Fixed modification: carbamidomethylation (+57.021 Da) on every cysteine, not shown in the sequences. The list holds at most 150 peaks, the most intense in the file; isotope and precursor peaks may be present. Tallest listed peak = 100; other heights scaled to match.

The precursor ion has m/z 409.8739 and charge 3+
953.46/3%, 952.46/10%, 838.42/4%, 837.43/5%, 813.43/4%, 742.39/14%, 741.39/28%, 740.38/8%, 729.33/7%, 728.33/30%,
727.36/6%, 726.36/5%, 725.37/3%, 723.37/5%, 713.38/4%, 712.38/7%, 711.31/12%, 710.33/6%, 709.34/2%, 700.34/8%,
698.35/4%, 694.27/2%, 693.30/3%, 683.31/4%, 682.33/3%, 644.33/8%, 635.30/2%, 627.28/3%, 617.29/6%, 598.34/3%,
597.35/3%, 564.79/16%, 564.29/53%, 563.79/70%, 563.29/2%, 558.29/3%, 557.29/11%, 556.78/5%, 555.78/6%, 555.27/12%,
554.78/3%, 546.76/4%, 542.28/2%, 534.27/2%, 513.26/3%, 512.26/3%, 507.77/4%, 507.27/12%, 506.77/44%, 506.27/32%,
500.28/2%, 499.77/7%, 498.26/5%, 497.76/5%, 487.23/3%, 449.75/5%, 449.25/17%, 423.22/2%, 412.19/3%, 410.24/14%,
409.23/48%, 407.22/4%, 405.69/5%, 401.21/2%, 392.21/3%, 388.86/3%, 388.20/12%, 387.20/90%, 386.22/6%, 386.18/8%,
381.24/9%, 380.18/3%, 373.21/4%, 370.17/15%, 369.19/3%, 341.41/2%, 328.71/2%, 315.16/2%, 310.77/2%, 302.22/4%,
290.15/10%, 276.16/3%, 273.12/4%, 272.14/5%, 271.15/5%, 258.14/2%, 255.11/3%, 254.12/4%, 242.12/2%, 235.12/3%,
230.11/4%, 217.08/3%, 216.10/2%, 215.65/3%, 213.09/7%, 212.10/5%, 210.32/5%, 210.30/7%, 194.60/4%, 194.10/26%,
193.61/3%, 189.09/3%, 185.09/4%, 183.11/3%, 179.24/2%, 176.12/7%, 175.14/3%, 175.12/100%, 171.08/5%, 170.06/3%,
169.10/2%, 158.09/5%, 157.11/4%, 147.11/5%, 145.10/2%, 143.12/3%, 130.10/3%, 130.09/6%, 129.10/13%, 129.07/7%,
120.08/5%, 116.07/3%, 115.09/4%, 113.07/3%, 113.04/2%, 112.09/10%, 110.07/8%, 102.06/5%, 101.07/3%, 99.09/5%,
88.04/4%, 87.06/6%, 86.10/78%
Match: TDNRPSGIPDR
Reliability: 0.99
Elemental formula: C49H82N18O19
Calculated monoisotopic mass: 1226.6004 Da
Cleavages seen: 9 of 10
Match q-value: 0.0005
From protein: Ig-like domain-containing protein (A0A452RK16)
Specificity: one end was not made by the enzyme
Residues whose order the peaks leave open: S6-G7
Assignments: 175.12 = y(1), 387.20 = y(3), 86.10 = immonium L/I, 563.79 = y(10)++, 564.29 = y(10)++ 13C, 506.27 = y(9)++, 728.33 = b(7), 741.39 = y(7), 194.10 = y(3)++, 449.25 = y(8)++, 564.79 = y(10)++ 13C2, 370.17 = y(3)-NH3, 742.39 = y(7) 13C, 555.27 = y(10)-NH3++, 388.20 = y(3) 13C, 711.31 = b(7)-NH3, 290.15 = y(2), 112.09 = immonium R-NH3, 700.34 = a(7), 644.33 = y(6), 386.18 = DNR internal, 729.33 = b(7) 13C, 176.12 = y(1) 13C, 213.09 = PD internal, 710.33 = b(7)-H2O, 87.06 = immonium N, 158.09 = y(1)-NH3, 272.14 = y(2)-H2O, 271.15 = NR internal, 449.75 = y(8)++ 13C, 497.76 = y(9)-NH3++, 185.09 = PS internal, 194.60 = y(3)++ 13C, 273.12 = y(2)-NH3, 88.04 = immonium D, 157.11 = y(1)-H2O, 554.78 = y(10)-H2O++, 369.19 = y(3)-H2O, 189.09 = a(2), 217.08 = b(2), 487.23 = b(4), 258.14 = SGI internal, 242.12 = PSG internal

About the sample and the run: The sample was sourced from Ursus arctos arctos. EDTA plasma denatured with deoxycholate, reduced, alkylated, 50K MWCO filtration, permeate trypsin digested, StageTip desalted; nanoLC (C18, 60 min gradient) Q Exactive HF, data-dependent top-20 HCD, positive mode. Protease used: trypsin. Mass spectrometer: Q Exactive HF. Fragmentation method: HCD.